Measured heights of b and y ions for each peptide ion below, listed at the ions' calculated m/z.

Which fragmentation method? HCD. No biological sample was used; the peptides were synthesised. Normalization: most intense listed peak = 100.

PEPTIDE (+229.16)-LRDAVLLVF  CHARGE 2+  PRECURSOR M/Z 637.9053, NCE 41
1109.724,2.0 = b8|1010.656,36.0 = b7|897.572,90.0 = b6|784.488,59.0 = b5|685.419,12.0 = b4|614.382,7.0 = b3
555.366,3.0 = b8^2|505.832,41.0 = b7^2|499.355,4.0 = b2|449.290,100.0 = b6^2|392.748,47.0 = b5^2|343.254,2.0 = b1
343.213,19.0 = b4^2|265.155,10.0 = y2|166.086,18.0 = y1

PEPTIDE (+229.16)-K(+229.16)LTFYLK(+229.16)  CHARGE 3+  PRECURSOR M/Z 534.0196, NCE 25
1013.623,11.0 = y6|900.539,20.0 = y5|799.492,37.0 = y4|652.423,42.0 = y3|612.891,33.0 = b6^2|587.428,4.0 = b1
556.349,59.0 = b5^2|489.360,43.0 = y2|474.818,67.0 = b4^2|401.284,100.0 = b3^2|376.276,34.0 = y1|350.760,41.0 = b2^2
294.218,29.0 = b1^2

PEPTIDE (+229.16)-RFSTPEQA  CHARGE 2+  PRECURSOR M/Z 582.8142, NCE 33
947.515,25.0 = b6|721.419,14.0 = b4|620.372,5.0 = b3|545.257,3.0 = y5|538.290,100.0 = b7^2|533.340,1.0 = b2
474.261,80.0 = b6^2|444.209,24.0 = y4|409.740,4.0 = b5^2|386.271,7.0 = b1|361.213,10.0 = b4^2|347.156,1.0 = y3
218.114,18.0 = y2

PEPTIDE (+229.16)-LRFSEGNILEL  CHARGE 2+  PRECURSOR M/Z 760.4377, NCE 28
1259.731,5.0 = b9|1146.647,6.0 = b8|1033.563,4.0 = b7|862.498,2.0 = b5|694.890,100.0 = b10^2|630.369,59.0 = b9^2
573.827,36.0 = b8^2|517.285,10.0 = b7^2|499.355,1.0 = b2|431.753,4.0 = b5^2|374.229,4.0 = y3|343.254,1.0 = b1
261.145,4.0 = y2

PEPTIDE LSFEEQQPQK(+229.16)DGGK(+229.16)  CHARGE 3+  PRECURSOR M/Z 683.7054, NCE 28
924.996,3.9 = y12^2|862.394,3.9 = b7|851.462,5.9 = y11^2|786.941,11.8 = y10^2|734.336,2.0 = b6|722.420,11.8 = y9^2
658.390,15.7 = y8^2|605.346,7.8 = y4|594.361,100.0 = y7^2|545.835,2.0 = y6^2|490.319,7.8 = y3|481.805,5.9 = y5^2
477.234,2.0 = b4|376.276,2.0 = y1|201.123,2.0 = b2

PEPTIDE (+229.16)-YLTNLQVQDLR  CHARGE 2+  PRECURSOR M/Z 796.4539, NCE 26
1417.789,6.0 = b10|1304.705,73.0 = b9|1199.674,16.0 = y10|1189.678,5.0 = b8|1086.590,15.0 = y9|1061.619,10.0 = b7
985.543,7.0 = y8|962.551,14.0 = b6|871.500,4.0 = y7|834.492,9.0 = b5|758.416,6.0 = y6|721.408,7.0 = b4
630.357,3.0 = y5|607.365,6.0 = b3|531.289,4.0 = y4|506.318,13.0 = b2|403.230,4.0 = y3|393.234,16.0 = b1
288.203,100.0 = y2|175.119,13.0 = y1

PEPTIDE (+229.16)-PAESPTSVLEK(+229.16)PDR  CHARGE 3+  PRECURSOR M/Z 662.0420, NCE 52
1370.784,1.0 = y10|1172.684,2.0 = y8|998.536,2.0 = b8|986.583,2.0 = y6|899.467,3.0 = b7|873.499,2.0 = y5
812.435,6.0 = b6|744.457,5.0 = y4|711.387,1.0 = b5|614.335,44.0 = b4|527.303,72.0 = b3|398.260,49.0 = b2
387.199,24.0 = y3|372.732,3.0 = y4^2|327.223,3.0 = b1|290.146,4.0 = y2|175.119,100.0 = y1

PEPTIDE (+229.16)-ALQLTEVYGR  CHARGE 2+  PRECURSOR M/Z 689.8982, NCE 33
1204.677,24.0 = b9|1147.656,20.0 = b8|1078.589,68.0 = y9|984.593,60.0 = b7|965.505,44.0 = y8|885.524,100.0 = b6
837.446,35.0 = y7|756.482,29.0 = b5|724.362,27.0 = y6|655.434,41.0 = b4|623.315,10.0 = y5|542.350,55.0 = b3
494.272,56.0 = y4|414.291,47.0 = b2|395.204,18.0 = y3|301.207,65.0 = b1|232.140,11.0 = y2|175.119,36.0 = y1

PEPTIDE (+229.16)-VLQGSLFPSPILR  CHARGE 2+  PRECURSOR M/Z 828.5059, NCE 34
1481.893,7.0 = b12|1368.809,4.0 = b11|1327.773,55.0 = y12|1214.689,33.0 = y11|1158.672,15.0 = b9|1086.631,42.0 = y10
1029.609,9.0 = y9|974.587,56.0 = b7|942.577,10.0 = y8|829.493,39.0 = y7|827.519,41.0 = b6|714.435,22.0 = b5
682.425,37.0 = y6|627.403,11.0 = b4|585.372,3.0 = y5|570.381,36.0 = b3|498.340,14.0 = y4|442.323,56.0 = b2
329.239,100.0 = b1|288.203,6.0 = y2|175.119,49.0 = y1

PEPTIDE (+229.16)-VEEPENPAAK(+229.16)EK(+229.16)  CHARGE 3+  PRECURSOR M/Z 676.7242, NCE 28
1101.703,5.0 = y6|933.613,10.0 = y4|927.462,23.0 = b6|862.576,8.0 = y3|850.467,33.0 = y11^2|826.948,18.0 = b11^2
813.419,15.0 = b5|785.946,19.0 = y10^2|762.427,17.0 = b10^2|721.424,88.0 = y9^2|684.377,2.0 = b4|672.898,4.0 = y8^2
608.377,55.0 = y7^2|587.324,62.0 = b3|551.355,100.0 = y6^2|505.318,14.0 = y2|467.310,25.0 = y4^2|458.281,35.0 = b2
431.792,15.0 = y3^2|376.276,35.0 = y1|329.239,44.0 = b1